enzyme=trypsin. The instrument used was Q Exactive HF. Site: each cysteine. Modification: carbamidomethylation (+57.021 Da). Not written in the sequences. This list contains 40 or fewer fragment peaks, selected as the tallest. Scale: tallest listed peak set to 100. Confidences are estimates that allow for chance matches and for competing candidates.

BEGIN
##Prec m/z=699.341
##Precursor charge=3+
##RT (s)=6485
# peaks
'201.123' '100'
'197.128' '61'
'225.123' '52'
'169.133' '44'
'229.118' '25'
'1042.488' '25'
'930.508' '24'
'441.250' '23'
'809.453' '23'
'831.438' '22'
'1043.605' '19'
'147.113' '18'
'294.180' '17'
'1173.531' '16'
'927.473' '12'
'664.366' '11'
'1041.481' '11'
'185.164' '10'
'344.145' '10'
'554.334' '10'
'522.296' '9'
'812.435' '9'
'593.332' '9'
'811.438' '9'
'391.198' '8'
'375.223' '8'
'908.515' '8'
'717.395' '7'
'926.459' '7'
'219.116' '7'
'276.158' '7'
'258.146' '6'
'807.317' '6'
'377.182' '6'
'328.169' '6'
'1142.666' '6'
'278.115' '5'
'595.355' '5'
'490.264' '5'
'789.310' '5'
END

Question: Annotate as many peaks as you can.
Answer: 147.11 y1, 294.18 y2, 441.25 y3, 554.33 y4, 717.40 y5, 831.44 y6, 930.51 y7, 522.30 y8^2+, 1142.67 y9, 229.12 b2, 344.15 b3, 807.32 b7, 789.31 b7-H2O, 201.12 a2, 278.12 int. NY, 377.18 int. VNY, 391.20 int. NYI, 490.26 int. LVNY

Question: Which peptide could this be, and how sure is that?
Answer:
- DLDSQTM(ox)M(ox)VLVNYIFFK	confident

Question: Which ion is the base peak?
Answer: For m/z 201.123, the assignment is a2: the first 2 residues (DL), charge 1+, minus CO.

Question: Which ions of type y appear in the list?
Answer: y1, y2, y3, y4, y5, y6, y7, y8 and y9.

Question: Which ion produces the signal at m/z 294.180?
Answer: The peak at m/z 294.180 is assigned to y2, which represents the last 2 residues (FK), charge 1+.

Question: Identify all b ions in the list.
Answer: b2, b3 and b7.